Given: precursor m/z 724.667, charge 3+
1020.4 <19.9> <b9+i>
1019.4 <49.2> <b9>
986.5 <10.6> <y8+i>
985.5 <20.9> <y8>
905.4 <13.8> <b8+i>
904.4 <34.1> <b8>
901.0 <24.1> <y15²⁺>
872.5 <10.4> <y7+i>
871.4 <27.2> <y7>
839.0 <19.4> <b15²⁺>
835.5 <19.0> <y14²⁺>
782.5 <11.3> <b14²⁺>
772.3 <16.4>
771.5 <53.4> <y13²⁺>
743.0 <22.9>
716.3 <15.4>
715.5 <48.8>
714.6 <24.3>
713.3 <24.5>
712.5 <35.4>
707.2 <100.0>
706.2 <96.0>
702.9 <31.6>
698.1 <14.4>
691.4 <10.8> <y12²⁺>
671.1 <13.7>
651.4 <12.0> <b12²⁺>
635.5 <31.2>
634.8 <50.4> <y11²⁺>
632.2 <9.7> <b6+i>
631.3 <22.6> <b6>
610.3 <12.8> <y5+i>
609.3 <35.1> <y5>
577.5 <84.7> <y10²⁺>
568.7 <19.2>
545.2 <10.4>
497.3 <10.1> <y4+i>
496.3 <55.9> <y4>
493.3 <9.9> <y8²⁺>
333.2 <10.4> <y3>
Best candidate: GQSVMQC[Carbamidomethyl]IDPANFDIYTGR (secure, 99%)
Molecular formula: C92H142N26O31S2
Theoretical neutral mass: 2170.9776 Da
Bonds covered: 11 of 18
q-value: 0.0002
Protein's organism: Chlamydomonas reinhardtii
Residues the ladder does not order: G1-V4, P10-A11, F13-D14, T17-R19

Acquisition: This sample is of Chlamydomonas reinhardtii origin. The sample: run type: fraction series; strain: UTEX 2337 (cell wall-less); material: whole cells; extract: nuclear extract (CelLytic PN kit); method: size exclusion fractionation (BioSep-SEC-s4000), Orbitrap Fusion; fraction: 14. Digestion protease: trypsin. Fragment masses are of low resolution, good to about 0.5 m/z.